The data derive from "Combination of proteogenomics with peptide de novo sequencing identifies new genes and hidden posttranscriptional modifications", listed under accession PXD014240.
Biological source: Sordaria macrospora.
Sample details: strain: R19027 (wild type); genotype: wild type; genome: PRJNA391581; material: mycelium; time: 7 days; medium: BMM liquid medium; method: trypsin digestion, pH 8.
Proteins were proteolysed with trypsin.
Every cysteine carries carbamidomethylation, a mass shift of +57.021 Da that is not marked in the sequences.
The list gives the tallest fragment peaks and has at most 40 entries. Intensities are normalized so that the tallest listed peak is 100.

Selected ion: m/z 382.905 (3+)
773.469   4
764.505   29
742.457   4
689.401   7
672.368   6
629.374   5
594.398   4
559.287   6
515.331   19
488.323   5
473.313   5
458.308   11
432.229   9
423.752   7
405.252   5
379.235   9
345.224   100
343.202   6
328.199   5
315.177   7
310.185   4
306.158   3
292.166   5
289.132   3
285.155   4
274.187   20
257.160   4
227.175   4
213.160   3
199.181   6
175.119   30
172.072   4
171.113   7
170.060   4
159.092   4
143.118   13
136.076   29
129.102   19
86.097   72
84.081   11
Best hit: YKLLNGLAVR 98%
Mods: none
Bonds covered: 8 of 9
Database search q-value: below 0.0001
Protein match: 40S ribosomal protein S3 (SMACR_01921, A0A8S8ZF38)
Position in protein: 110-119
Measured neutral mass: 1145.693 Da
Order not shown by the fragments: Y1-K2
Marked peaks:
  84.081 K-NH3 immonium
  86.097 L/I immonium
  136.076 Y immonium
  143.118 internal GL-CO
  171.113 internal GL
  172.072 internal NG
  175.119 y1+
  199.181 internal LL-CO
  227.175 internal LL
  257.160 y2-NH3+
  274.187 y2+
  285.155 internal LNG
  292.166 b2+
  328.199 y3-NH3+
  345.224 y3+
  405.252 b3+
  458.308 y4+
  515.331 y5+
  629.374 y6+
  672.368 b6-NH3+
  689.401 b6+
  742.457 y7+